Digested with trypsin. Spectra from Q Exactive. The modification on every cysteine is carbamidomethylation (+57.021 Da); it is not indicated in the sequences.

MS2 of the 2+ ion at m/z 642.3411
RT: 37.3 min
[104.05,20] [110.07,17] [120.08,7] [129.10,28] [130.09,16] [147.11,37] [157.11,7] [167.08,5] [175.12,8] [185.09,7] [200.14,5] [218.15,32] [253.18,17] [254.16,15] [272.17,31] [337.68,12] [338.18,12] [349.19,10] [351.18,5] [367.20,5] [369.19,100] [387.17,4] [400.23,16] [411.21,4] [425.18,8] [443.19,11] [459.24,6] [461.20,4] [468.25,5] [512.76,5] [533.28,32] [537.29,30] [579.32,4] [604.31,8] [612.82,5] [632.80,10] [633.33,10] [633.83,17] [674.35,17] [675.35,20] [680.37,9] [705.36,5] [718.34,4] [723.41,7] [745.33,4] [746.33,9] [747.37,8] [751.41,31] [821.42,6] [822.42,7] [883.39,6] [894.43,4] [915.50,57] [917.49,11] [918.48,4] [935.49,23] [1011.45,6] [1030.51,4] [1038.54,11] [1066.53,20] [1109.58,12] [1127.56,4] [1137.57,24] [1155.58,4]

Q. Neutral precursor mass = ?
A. 1282.668 Da, calculated as (m/z − 1.00728) × 2.

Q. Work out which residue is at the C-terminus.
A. Lysine, symbol K.

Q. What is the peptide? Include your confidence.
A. {"RPDPLTAPSMAK": "99%"}

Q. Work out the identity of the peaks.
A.
y1	147.11
y2	218.15
y3	349.19
y5	533.28
y6	604.31
y7	705.36
y9	915.50
b2	254.16
b3	369.19
b5	579.32
b6	680.37
b7	751.41
b9	935.49
b9(2+)	468.25
b10	1066.53
b11	1137.57
y1-H2O	129.10
y1-NH3	130.09
y2-H2O	200.14
b3-H2O	351.18
b7-H2O(2+)	367.20
b9-H2O	917.49
b9-H2O(2+)	459.24
a10	1038.54
a11	1109.58
p-NH3(2+)	633.83
internal PS-H2O	167.08
internal PS	185.09
internal APSM	387.17
imm(M)	104.05

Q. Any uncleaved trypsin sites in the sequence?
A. None were missed.

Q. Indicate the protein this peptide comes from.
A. Branched-chain-amino-acid aminotransferase (ilvE, A0A3G8M6S6, Methylocystis rosea), residues 148 to 159.